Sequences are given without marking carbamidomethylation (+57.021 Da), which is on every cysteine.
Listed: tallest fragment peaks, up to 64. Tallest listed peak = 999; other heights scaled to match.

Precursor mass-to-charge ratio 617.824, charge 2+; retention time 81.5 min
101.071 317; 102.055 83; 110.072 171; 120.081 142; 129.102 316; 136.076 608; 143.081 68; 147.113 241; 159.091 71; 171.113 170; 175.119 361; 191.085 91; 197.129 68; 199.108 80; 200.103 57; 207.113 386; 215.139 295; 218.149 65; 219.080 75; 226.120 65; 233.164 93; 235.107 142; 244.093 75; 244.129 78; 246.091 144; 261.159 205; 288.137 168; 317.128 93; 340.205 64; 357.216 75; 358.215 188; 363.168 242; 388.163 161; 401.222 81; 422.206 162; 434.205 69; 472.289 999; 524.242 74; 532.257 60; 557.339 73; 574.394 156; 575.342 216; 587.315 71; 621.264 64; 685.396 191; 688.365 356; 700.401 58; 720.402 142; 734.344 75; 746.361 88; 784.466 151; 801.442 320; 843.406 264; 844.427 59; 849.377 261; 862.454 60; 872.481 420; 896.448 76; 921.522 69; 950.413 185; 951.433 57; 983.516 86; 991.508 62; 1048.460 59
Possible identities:
* AYQALTDPLSR | very high
Chemical formula: C54H87N15O18
Theoretical neutral mass: 1233.6354 Da
Explained intensity: 48%
Cleavages seen: 7 of 10
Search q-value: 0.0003
Stretches of unproven order: A1-Y2, P8-S10
Assignments: 472.289 is y4 | 136.076 is imm. Y | 872.481 is y8 | 207.113 is a2 | 175.119 is y1 | 688.365 is y6 | 801.442 is y7 | 101.071 is imm. Q | 215.139 is internal-LT | 363.168 is b3 | 358.215 is y3-NH3 | 235.107 is b2 | 983.516 is y9-NH3 | 401.222 is y7 2+ | 587.315 is y5 | 434.205 is b4 | 197.129 is internal-LT-H2O | 200.103 is internal-QA

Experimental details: Protease used: trypsin. Run on Q Exactive.